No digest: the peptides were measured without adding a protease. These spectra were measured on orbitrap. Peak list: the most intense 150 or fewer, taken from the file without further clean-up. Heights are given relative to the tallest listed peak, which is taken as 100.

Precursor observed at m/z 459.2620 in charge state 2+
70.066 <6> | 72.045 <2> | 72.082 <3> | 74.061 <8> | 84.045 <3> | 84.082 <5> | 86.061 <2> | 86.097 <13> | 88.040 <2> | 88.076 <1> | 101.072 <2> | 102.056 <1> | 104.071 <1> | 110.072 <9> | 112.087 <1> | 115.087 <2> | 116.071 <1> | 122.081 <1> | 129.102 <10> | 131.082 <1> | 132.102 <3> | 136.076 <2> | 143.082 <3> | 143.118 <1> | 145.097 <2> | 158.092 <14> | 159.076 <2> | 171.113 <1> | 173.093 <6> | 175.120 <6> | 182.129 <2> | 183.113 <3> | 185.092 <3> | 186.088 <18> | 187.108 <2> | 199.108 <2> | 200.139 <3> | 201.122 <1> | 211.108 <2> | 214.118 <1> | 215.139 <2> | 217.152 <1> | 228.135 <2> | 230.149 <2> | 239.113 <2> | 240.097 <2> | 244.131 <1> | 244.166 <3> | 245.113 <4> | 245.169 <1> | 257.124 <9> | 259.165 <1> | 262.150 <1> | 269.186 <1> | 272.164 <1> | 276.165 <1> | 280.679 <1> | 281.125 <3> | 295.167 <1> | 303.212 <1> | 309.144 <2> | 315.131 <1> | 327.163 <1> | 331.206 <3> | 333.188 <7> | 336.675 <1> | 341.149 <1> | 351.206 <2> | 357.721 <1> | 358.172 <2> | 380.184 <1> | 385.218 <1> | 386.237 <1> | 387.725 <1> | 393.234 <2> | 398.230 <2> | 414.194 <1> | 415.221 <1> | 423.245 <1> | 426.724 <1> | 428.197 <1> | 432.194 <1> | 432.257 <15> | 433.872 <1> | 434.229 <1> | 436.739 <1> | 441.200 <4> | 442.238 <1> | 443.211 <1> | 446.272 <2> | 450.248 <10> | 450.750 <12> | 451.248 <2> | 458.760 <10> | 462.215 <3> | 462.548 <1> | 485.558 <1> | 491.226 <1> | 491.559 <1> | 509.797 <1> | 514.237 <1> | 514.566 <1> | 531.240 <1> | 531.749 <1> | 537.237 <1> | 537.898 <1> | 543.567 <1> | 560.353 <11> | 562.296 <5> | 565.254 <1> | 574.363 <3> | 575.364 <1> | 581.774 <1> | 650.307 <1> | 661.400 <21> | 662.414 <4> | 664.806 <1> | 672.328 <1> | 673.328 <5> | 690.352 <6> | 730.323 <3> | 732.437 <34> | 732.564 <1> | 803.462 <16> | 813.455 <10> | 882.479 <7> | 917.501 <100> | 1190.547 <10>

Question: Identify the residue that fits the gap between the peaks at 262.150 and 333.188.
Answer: It works out to 71.038, which fits alanine (A) (residue mass 71.037).

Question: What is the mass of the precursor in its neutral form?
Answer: 916.509 Da, from (m/z − 1.00728) × 2.

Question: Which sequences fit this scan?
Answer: NAATKVASR
Assignment confidence: very high

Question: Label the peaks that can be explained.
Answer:
72.082  immonium V
74.061  immonium T
84.082  immonium K-NH3
112.087  immonium R-NH3
115.087  internal AA-CO
131.082  internal AS-CO
143.082  internal AA
143.118  internal VA-CO
145.097  internal AT-CO
158.092  a2
159.076  internal AS
171.113  internal VA
173.093  internal AT
175.120  y1
186.088  b2
230.149  internal TK
239.113  b3-H2O
240.097  b3-NH3
244.131  internal AAT
257.124  b3
262.150  y2
272.164  y5-NH3++
280.679  y5++
331.206  y6++
333.188  y3
341.149  b4-NH3
357.721  y7-H2O++
358.172  b4
386.237  internal KVAS
393.234  y8-H2O++
432.257  y4
450.750  precursor-NH3++
451.248  precursor-NH3++ 13C
560.353  y5
661.400  y6
732.437  y7

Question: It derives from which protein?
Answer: Zinc finger protein 438 (ZNF438, Q7Z4V0), residues 337 to 345.

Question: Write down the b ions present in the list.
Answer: b2, b3 and b4.

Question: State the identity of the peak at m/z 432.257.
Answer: The ion y4 gives the peak at m/z 432.257; it corresponds to the last 4 residues (VASR), charge 1+.

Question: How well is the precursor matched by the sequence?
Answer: Calc. m/z 459.2618, error +0.5 ppm.